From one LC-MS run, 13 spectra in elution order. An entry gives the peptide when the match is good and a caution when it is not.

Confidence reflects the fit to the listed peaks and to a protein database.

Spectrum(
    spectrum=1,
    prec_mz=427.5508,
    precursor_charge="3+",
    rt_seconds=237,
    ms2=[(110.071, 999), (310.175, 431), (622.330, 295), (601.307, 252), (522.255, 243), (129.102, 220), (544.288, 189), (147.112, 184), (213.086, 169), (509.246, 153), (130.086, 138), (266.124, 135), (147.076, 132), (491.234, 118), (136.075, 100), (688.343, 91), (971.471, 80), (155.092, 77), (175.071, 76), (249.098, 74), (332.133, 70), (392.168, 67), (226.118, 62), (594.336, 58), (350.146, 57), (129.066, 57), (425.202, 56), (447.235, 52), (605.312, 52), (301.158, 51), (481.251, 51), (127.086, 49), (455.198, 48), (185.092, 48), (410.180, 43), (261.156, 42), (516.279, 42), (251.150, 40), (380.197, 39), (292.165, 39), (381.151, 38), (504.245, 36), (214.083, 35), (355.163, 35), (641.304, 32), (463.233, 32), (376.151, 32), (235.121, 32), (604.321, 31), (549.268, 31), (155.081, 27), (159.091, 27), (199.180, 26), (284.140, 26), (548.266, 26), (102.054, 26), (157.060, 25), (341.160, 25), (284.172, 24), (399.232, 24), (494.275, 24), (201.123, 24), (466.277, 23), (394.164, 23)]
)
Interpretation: HQGSVLHPDYK
Estimated confidence: confident
Backbone bonds with an ion: 8 of 10
Residues the ladder does not order: H1-Q2, G3-S4
Annotation:
110.071 imm. H
310.175 y2
622.330 b6
522.255 y4
129.102 y1-H2O
147.112 y1
213.086 int PD
509.246 b5
130.086 y1-NH3
266.124 b2
147.076 y2-NH3^2
491.234 b5-H2O
136.075 imm. Y
971.471 b9
249.098 b2-NH3
392.168 b4-H2O
594.336 a6
350.146 int HPD
425.202 y3
481.251 a5
185.092 int PD-CO
410.180 b4
251.150 int LH
380.197 b7^2
292.165 y2-H2O
504.245 y4-H2O
641.304 y5-H2O
376.151 int PDY
235.121 int HP
604.321 b6-H2O

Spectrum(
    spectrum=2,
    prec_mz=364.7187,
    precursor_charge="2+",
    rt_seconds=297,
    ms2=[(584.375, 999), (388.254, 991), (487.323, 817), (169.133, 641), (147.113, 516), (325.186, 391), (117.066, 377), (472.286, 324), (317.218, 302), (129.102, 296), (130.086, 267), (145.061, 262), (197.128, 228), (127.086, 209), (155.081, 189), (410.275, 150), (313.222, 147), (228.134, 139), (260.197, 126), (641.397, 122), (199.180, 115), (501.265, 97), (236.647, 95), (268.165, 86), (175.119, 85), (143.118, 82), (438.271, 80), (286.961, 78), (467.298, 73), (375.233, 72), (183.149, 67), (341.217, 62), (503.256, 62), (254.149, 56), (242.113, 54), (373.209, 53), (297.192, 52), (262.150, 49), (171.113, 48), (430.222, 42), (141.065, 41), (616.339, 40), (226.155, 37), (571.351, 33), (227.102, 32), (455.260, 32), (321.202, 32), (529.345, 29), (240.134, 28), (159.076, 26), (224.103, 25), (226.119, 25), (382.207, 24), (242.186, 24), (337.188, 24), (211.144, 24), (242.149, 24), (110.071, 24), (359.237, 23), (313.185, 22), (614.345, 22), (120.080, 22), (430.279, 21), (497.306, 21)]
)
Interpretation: SGPVAGIK
Estimated confidence: confident
Backbone bonds with an ion: 7 of 7
Residues the ladder does not order: none
Annotation:
584.375 y6
388.254 y4
487.323 y5
169.133 int PV-CO
147.113 y1
325.186 int GPVA
117.066 a2
317.218 y3
129.102 y1-H2O
130.086 y1-NH3
145.061 b2
197.128 int PV
127.086 int GP-CO
155.081 int GP
228.134 int VAG
260.197 y2
641.397 y7
268.165 int PVA
143.118 int VA-CO
438.271 int PVAGI
341.217 int VAGI
254.149 int GPV
242.113 b3
171.113 int VA
321.202 y7^2
224.103 b3-H2O
242.186 y2-H2O
242.149 int AGI

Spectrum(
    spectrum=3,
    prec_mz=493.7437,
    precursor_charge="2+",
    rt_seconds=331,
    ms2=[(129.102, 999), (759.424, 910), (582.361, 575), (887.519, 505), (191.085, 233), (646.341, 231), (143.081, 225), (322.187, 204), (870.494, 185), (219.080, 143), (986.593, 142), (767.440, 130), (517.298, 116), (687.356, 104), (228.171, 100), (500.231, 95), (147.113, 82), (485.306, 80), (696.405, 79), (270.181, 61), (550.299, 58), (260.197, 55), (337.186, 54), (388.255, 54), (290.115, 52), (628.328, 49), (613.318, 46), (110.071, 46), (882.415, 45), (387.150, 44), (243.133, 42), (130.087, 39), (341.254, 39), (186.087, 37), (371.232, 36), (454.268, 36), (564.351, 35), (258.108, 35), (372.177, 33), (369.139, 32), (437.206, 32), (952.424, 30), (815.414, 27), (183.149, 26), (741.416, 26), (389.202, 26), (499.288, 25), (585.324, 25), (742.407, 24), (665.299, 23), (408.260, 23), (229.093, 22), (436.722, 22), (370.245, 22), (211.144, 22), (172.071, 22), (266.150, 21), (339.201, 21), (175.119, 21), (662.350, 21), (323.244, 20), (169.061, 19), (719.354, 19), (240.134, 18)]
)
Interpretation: NGGAHLDFR
Estimated confidence: probable
Backbone bonds with an ion: 7 of 8
Residues the ladder does not order: L6-D7
Annotation:
322.187 y2
687.356 y5
550.299 y4
110.071 imm. H
815.414 y7
665.299 b7
229.093 b3
436.722 y8^2
172.071 b2
175.119 y1
Probably mixed in: VKLEEQLK/2 at m/z 493.80, with y1 147.113, b2 228.171, y2 260.197, b3 341.254, y3 388.255, y4 517.298, y5 646.341, y6 759.424, y7 887.519

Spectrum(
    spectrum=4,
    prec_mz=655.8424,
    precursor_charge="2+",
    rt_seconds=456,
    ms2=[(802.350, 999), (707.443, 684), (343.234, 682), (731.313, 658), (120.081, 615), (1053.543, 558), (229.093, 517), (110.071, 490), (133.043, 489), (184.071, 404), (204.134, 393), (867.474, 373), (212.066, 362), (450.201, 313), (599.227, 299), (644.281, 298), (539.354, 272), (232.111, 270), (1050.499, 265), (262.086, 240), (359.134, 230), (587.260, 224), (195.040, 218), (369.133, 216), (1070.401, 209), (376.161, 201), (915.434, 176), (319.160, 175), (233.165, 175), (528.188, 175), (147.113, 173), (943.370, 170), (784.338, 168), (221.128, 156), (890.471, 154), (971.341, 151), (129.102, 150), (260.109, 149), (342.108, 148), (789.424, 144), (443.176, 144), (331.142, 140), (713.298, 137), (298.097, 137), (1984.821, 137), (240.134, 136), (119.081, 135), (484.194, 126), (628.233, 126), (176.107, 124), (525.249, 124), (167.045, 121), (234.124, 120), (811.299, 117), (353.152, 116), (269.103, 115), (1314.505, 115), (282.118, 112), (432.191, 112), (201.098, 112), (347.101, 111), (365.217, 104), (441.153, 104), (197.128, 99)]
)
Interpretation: ASVGEC[Carbamidomethyl]PAPVPVK
Estimated confidence: confident
Backbone bonds with an ion: 6 of 12
Residues the ladder does not order: A1-V3, G4-E5, P7-A8, P9-V10, P11-V12
Annotation:
707.443 y7
343.234 y3
1053.543 y10
133.043 imm. C(cam)
867.474 y8
539.354 y5
147.113 y1
129.102 y1-H2O
240.134 b3-H2O

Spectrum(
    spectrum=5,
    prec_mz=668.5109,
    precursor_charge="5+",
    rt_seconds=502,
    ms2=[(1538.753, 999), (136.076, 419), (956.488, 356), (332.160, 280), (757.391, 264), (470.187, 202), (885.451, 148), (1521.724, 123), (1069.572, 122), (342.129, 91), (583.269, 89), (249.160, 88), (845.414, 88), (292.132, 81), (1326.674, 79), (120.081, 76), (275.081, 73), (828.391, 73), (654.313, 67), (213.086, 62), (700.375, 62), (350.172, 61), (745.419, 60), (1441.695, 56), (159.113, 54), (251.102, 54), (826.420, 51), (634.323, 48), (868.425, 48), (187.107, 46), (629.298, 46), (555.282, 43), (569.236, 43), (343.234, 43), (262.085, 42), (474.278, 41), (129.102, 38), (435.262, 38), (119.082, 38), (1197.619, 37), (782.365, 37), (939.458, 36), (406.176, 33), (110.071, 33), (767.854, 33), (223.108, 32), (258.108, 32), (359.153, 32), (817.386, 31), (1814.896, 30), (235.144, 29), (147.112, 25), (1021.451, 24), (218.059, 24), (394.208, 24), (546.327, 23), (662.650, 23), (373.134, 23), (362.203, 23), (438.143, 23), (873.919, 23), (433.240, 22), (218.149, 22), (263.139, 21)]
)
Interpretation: EQGKEEHGSGAADANQAEGHESNFIAQLASQK
Estimated confidence: possible
Annotation:
120.081 imm. F
745.419 y7
129.102 y1-H2O
110.071 imm. H
258.108 b2
147.112 y1
546.327 y5
362.203 y3
433.240 y4

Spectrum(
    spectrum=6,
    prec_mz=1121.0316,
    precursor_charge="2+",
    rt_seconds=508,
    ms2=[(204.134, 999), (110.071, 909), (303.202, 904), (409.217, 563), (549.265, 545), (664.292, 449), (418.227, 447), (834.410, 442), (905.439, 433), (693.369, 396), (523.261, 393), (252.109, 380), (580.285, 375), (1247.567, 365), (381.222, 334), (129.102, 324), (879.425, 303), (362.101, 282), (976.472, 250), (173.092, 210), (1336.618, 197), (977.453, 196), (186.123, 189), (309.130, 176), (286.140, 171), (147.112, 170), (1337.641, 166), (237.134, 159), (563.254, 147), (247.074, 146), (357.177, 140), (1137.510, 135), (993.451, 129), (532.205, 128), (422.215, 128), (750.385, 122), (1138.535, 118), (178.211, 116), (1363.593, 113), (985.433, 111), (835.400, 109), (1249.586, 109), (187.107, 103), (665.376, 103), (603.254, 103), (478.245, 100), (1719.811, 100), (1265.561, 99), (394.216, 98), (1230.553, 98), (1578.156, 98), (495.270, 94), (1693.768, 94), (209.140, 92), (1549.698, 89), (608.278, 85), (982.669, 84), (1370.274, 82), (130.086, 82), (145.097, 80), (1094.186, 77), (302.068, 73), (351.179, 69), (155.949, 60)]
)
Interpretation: TAVHNGLGENGSQAAGLDMDVGK
Estimated confidence: confident
Backbone bonds with an ion: 17 of 22
Residues the ladder does not order: T1-A2, V3-H4, N10-S12, G16-L17
Annotation:
204.134 y2
110.071 imm. H
303.202 y3
409.217 b4
549.265 y5
664.292 y6
418.227 y4
834.410 y8
905.439 y9
693.369 b7
523.261 b5
252.109 int HN
580.285 b6
1247.567 b13-H2O
381.222 a4
129.102 y1-H2O
879.425 b9
362.101 int DMD
976.472 y10
173.092 b2
1336.618 b14
186.123 y2-H2O
309.130 int HNG
286.140 int GLD
147.112 y1
237.134 int VH
563.254 b6-NH3
247.074 int DM
357.177 int GLGE
1137.510 b12
422.215 int AVHN
750.385 b8
187.107 y2-NH3
209.140 int VH-CO
130.086 y1-NH3
145.097 a2

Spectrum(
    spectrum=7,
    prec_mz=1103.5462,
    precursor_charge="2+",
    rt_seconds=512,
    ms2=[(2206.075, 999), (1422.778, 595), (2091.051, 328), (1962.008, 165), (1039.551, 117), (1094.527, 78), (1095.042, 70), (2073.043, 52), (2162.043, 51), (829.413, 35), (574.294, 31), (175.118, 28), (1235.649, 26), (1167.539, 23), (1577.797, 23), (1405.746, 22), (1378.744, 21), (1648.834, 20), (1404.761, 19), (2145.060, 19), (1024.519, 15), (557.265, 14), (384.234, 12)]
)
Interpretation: DEGPAAAGDGLGRPLGPTPSQSR
Estimated confidence: probable
Backbone bonds with an ion: 7 of 22
Residues the ladder does not order: G3-D9, G10-R13, P14-L15, G16-T18, P19-S22
Annotation:
2206.075 precursor
1422.778 y14
2091.051 y22
1962.008 y21
1039.551 y10
2073.043 y22-H2O
829.413 y8
574.294 y5
175.118 y1
1235.649 y12-NH3
1167.539 b13
1577.797 y16-NH3
1405.746 y14-NH3
1648.834 y17-NH3
1404.761 y14-H2O
557.265 y5-NH3
384.234 int GLGR

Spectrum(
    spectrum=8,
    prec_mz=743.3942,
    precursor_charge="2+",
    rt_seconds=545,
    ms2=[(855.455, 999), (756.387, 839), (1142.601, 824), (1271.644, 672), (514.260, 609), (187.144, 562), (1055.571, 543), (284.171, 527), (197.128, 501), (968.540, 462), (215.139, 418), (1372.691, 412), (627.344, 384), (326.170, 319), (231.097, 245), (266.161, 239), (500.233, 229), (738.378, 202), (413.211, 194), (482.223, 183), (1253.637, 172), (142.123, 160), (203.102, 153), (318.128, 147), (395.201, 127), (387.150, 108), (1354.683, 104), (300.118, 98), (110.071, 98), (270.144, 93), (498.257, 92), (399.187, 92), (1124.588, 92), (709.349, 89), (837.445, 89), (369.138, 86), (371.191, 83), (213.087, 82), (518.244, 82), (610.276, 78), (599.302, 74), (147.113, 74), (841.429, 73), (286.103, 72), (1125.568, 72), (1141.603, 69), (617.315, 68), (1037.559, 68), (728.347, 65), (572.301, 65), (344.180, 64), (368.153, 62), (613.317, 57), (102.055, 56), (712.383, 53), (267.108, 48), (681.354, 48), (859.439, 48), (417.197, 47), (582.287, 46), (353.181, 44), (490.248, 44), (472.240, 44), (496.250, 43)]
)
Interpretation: ITESSLVEITEHK
Estimated confidence: confident
Backbone bonds with an ion: 12 of 12
Residues the ladder does not order: none
Annotation:
855.455 y7
756.387 y6
1142.601 y10
1271.644 y11
514.260 y4
187.144 a2
1055.571 y9
284.171 y2
197.128 b2-H2O
968.540 y8
215.139 b2
1372.691 y12
627.344 y5
326.170 b3-H2O
231.097 int TE
266.161 y2-H2O
500.233 b5-H2O
738.378 y6-H2O
413.211 y3
1253.637 y11-H2O
203.102 int TE-CO
318.128 int TES
395.201 y3-H2O
1354.683 y12-H2O
300.118 int TES-H2O
110.071 imm. H
1124.588 y10-H2O
837.445 y7-H2O
213.087 int TE-H2O
518.244 b5
147.113 y1
841.429 b8-H2O
1125.568 y10-NH3
1037.559 y9-H2O
344.180 b3
368.153 int TEH
613.317 b6-H2O
102.055 imm. E
712.383 b7-H2O
267.108 int EH
859.439 b8
417.197 int ESSL
490.248 a5
496.250 y4-H2O

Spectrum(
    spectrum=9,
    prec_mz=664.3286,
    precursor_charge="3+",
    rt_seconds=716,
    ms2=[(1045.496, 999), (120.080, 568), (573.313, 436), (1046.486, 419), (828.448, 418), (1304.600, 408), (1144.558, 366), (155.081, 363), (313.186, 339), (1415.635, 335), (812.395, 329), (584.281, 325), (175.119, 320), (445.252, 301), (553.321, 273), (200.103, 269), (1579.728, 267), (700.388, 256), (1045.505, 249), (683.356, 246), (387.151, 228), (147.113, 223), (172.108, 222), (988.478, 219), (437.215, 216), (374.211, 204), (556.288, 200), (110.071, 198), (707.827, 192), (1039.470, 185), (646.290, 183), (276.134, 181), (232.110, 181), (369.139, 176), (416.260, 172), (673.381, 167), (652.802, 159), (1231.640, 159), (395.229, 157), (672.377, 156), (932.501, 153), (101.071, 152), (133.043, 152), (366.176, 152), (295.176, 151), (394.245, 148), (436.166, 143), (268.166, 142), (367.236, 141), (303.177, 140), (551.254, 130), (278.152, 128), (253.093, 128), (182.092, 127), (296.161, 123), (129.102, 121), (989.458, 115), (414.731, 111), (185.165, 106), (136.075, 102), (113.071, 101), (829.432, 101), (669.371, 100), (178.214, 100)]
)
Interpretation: QALVFQC[Carbamidomethyl]VGC[Carbamidomethyl]GAFHLQR
Estimated confidence: confident
Backbone bonds with an ion: 13 of 16
Residues the ladder does not order: Q1-A2, F5-Q6, G11-A12
Annotation:
1045.496 y9
120.080 imm. F
828.448 y7
1304.600 y11
1144.558 y10
313.186 b3
1415.635 y12-NH3
175.119 y1
553.321 y4
200.103 b2
1579.728 y13
700.388 y5
683.356 y5-NH3
172.108 a2
988.478 y8
110.071 imm. H
276.134 int FQ
416.260 y3
652.802 y11^2
395.229 b4-NH3
101.071 a1
133.043 imm. C(cam)
295.176 b3-H2O
394.245 b4-H2O
436.166 int FQC[Carbamidomethyl]
303.177 y2
182.092 b2-H2O
296.161 b3-NH3
414.731 y7^2
669.371 b6-H2O

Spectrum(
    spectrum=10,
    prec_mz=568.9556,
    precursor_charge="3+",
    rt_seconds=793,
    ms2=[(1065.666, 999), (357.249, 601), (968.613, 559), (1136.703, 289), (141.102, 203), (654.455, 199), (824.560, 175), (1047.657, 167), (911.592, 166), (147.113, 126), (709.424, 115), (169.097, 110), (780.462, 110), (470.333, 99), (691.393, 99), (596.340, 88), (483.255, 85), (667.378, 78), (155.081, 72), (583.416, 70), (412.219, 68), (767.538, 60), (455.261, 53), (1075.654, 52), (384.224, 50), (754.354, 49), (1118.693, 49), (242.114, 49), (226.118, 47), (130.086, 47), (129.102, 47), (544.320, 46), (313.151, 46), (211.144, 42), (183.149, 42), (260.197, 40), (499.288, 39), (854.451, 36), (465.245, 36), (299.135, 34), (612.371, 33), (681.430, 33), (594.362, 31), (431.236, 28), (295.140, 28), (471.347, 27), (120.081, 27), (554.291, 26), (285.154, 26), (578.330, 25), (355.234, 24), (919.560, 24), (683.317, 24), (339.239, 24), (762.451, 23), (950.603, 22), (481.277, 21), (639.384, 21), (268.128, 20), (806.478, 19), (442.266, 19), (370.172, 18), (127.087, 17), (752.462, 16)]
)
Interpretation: DLHSVMAPYFLQQR
Estimated confidence: probable
Backbone bonds with an ion: 6 of 13
Residues the ladder does not order: D1-M6, Q12-R14
Annotation:
691.393 y5
754.354 b7
544.320 y4
854.451 y6
431.236 y3
120.081 imm. F
683.317 b6
Probably mixed in: APGSGLALLPLK/2 at m/z 568.86, with y1 147.113, b2 169.097, b3 226.118, y2 260.197, b4 313.151, y3 357.249, b5 370.172, y4 470.333, b6 483.255, b7 554.291, y5 583.416, y6 654.455, b8 667.378, y7 767.538, b9 780.462, y8 824.560, y9 911.592, y10 968.613, y11 1065.666

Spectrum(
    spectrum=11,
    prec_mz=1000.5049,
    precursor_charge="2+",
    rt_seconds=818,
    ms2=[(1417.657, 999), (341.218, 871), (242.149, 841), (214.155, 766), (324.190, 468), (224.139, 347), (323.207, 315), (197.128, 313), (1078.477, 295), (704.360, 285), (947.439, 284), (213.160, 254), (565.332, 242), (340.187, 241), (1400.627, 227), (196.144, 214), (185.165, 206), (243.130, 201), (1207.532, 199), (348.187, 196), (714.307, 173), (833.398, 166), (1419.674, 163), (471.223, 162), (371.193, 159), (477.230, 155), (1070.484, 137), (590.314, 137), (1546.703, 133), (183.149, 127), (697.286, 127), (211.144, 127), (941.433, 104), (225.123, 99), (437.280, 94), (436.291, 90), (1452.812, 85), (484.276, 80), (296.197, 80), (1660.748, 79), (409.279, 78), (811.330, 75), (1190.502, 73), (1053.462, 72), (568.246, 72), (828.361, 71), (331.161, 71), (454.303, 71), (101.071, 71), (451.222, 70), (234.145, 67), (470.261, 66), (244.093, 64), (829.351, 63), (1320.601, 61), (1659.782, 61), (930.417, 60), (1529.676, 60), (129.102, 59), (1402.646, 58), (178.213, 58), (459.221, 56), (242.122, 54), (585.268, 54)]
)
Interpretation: QLVLEPLEMNENLENSK
Estimated confidence: confident
Backbone bonds with an ion: 14 of 16
Residues the ladder does not order: Q1-L2, S16-K17
Annotation:
1417.657 y12
341.218 b3
242.149 b2
214.155 a2
324.190 b3-NH3
224.139 b2-H2O
323.207 b3-H2O
1078.477 y9
704.360 y6
947.439 y8
213.160 int LV
565.332 b5-H2O
340.187 int LEP
1400.627 y12-NH3
185.165 int LV-CO
1207.532 y10
348.187 y3
714.307 int PLEMNE
833.398 y7
471.223 int PLEM
477.230 y4
590.314 y5
1546.703 y13
183.149 int PL-CO
211.144 int PL
225.123 b2-NH3
437.280 b4-NH3
436.291 b4-H2O
1190.502 y10-NH3
331.161 y3-NH3
454.303 b4
101.071 a1
234.145 y2
244.093 int NE
1320.601 y11
1659.782 y14
930.417 y8-NH3
1529.676 y13-NH3
129.102 y1-H2O
459.221 y4-H2O
585.268 int PLEMN

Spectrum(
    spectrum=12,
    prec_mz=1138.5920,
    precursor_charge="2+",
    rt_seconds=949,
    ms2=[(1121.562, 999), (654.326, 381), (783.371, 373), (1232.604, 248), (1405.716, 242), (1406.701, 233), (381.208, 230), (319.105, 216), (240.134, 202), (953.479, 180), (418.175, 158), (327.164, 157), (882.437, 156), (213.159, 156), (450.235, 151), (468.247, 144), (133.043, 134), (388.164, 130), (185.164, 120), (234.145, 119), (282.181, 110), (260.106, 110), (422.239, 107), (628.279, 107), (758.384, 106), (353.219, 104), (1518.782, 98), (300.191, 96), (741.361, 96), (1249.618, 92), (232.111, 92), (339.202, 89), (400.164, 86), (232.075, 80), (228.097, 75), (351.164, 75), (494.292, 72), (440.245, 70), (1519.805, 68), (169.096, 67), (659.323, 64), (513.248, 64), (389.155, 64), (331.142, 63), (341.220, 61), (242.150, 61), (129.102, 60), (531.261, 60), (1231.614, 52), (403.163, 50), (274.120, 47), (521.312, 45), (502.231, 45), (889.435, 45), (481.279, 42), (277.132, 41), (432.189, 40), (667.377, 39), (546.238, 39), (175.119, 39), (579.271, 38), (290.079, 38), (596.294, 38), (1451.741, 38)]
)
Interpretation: LVSAC[Carbamidomethyl]VQLGVQPAAVEC[Carbamidomethyl]LFSK
Estimated confidence: confident
Backbone bonds with an ion: 14 of 20
Residues the ladder does not order: L1-V2, A4-C5, V6-Q7, G9-V10, P12-A13, S20-K21
Annotation:
1121.562 y10
654.326 y5
783.371 y6
1232.604 y11-NH3
1405.716 y13
381.208 y3
319.105 int SAC[Carbamidomethyl]
240.134 int PAA
953.479 y8
418.175 int VSAC[Carbamidomethyl]
882.437 y7
213.159 b2
468.247 int PAAVE
133.043 imm. C(cam)
388.164 int C[Carbamidomethyl]VQ
185.164 a2
234.145 y2
282.181 b3-H2O
260.106 int C[Carbamidomethyl]V
758.384 b7
353.219 b4-H2O
1518.782 y14
300.191 b3
741.361 b7-NH3
1249.618 y11
232.111 int C[Carbamidomethyl]V-CO
339.202 int PAAV
232.075 int AC[Carbamidomethyl]
494.292 y4
169.096 int PA
513.248 b5-H2O
331.142 int AC[Carbamidomethyl]V
341.220 int VQL
242.150 int QL
129.102 y1-H2O
531.261 b5
1231.614 y11-H2O
403.163 int EC[Carbamidomethyl]L
274.120 int C[Carbamidomethyl]L
502.231 int VEC[Carbamidomethyl]L
290.079 int EC[Carbamidomethyl]

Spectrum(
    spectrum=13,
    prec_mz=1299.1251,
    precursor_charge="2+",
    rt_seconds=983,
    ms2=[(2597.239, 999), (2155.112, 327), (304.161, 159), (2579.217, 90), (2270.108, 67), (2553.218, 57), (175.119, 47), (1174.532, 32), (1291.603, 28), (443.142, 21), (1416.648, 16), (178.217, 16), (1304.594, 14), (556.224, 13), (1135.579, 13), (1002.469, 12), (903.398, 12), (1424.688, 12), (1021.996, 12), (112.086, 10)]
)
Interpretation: [Gln->pyro-Glu]-QTDDLRGEIAVLEATVQNNQDER
Estimated confidence: probable
Backbone bonds with an ion: 9 of 22
Residues the ladder does not order: Q1-D3, R6-V11, L12-E13, A14-T15, Q17-D21
Annotation:
2597.239 precursor
2155.112 y19
304.161 y2
2270.108 y20
175.119 y1
1174.532 y10
443.142 b4
1416.648 y12
556.224 b5
1135.579 y20^2
1002.469 y8
903.398 y7
112.086 imm. R-NH3

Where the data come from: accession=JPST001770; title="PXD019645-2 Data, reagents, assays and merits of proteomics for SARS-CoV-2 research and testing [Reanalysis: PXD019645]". For digestion, trypsin was used. Acquired on Orbitrap Fusion Lumos.